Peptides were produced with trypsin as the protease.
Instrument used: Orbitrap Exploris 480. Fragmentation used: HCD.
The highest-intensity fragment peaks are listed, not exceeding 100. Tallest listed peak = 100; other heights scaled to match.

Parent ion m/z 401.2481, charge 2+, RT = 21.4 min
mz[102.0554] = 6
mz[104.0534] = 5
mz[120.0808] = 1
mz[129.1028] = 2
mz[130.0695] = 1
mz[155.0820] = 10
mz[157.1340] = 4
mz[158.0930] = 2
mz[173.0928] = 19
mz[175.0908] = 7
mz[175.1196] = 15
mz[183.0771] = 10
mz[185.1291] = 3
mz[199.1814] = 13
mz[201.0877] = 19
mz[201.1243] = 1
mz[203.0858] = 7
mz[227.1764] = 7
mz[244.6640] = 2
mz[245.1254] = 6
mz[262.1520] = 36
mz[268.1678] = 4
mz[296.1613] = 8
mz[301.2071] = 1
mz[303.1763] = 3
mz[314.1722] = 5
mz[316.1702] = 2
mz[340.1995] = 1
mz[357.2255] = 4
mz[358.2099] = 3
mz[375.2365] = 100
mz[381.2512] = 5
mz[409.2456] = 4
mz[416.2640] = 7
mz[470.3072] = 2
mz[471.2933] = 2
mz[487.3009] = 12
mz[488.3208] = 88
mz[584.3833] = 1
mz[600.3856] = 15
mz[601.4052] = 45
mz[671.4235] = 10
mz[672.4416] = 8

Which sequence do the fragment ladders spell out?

The 2+ precursor at m/z 401.2481 corresponds to a neutral mass of 800.482 Da.

Reading the y ions from the C-terminus, with water plus a proton (19.018) as the start:
y1 175.1196: +156.1018 = R
y2 262.1520: +87.0324 = S
y3 375.2365: +113.0845 = L/I
y4 488.3208: +113.0843 = L/I
y5 601.4052: +113.0844 = L/I
y6 672.4416: +71.0364 = A
Between the last y ion and the whole peptide (MH+): 129.05 = E

b series, read from the N-terminus, starting from a proton (1.007):
b2 201.0877: +200.0804 = a gap that could be A + E, or C + P
b3 314.1722: +113.0845 = L/I

The peptide EALLLSR is the match, with a theoretical mass of 800.476 Da. The ladders do not distinguish L from I.

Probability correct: 0.99
Fragment annotation: y(1) (175.1196); y(2) (262.1520); y(3) (375.2365); y(4) (488.3208); y(4)(2+) (244.6640); y(5) (601.4052); y(5)(2+) (301.2071); y(6) (672.4416); b(2) (201.0877); b(3) (314.1722); y(1)-NH3 (158.0930); y(2)-NH3 (245.1254); y(3)-H2O (357.2255); y(3)-NH3 (358.2099); y(4)-H2O (470.3072); y(4)-NH3 (471.2933); y(5)-NH3 (584.3833); b(2)-H2O (183.0771); b(3)-H2O (296.1613); b(4)-H2O (409.2456); a(1) (102.0554); a(2) (173.0928); int(AL-CO) (157.1340); int(AL) (185.1291); int(LL-CO) (199.1814); int(LS) (201.1243); int(LL) (227.1764)
Probably co-isolated: MALALGAR (2+, m/z 401.74): b(2) (203.0858); y(3) (303.1763); b(3) (316.1702); y(4) (416.2640); y(5) (487.3009); y(6) (600.3856); y(7) (671.4235)